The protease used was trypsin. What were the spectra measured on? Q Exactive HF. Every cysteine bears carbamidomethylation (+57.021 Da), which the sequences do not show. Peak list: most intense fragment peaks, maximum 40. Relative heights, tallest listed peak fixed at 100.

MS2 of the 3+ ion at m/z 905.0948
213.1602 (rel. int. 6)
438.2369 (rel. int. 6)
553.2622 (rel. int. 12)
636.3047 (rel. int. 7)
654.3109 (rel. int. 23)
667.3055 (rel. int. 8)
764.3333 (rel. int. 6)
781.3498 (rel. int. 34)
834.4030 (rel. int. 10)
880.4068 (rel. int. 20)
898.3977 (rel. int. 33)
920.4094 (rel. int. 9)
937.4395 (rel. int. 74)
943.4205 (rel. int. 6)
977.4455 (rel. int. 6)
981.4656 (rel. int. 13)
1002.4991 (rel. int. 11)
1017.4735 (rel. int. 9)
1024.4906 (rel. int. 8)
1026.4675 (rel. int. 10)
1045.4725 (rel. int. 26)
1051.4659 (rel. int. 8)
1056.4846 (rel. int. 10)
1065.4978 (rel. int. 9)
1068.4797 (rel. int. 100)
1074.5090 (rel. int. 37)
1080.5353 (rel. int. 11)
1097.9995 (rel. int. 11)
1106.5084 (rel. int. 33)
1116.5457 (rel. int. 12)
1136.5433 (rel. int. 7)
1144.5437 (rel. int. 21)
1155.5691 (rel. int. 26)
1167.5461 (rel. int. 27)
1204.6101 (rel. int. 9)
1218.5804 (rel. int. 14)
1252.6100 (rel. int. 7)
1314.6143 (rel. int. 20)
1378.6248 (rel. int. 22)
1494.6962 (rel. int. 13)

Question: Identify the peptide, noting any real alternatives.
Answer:
1. VIMSAPPKDDTPM(ox)FVMGVNNDQYK (confident, 99%)

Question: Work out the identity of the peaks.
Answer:
| m/z | ion |
|---|---|
| 438.2369 | y3 |
| 553.2622 | y4 |
| 667.3055 | y5 |
| 781.3498 | y6 |
| 937.4395 | y8 |
| 1068.4797 | y9 |
| 1167.5461 | y10 |
| 1314.6143 | y11 |
| 1106.5084 | y19(2+) |
| 213.1602 | b2 |
| 1155.5691 | b11 |
| 920.4094 | y8-17 |
| 1074.5090 | y19-64(2+) |
| 1097.9995 | y19-17(2+) |
| 654.3109 | int. PPKDDT |

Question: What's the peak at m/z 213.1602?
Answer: You are looking at b2 at m/z 213.1602, which corresponds to the first 2 residues (VI), charge 1+.

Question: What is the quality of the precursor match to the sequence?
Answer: Expected m/z 905.0939; deviation +1.0 ppm.

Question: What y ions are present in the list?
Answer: y3, y4, y5, y6, y8, y9, y10, y11 and y19.

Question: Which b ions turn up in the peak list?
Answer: b2 and b11.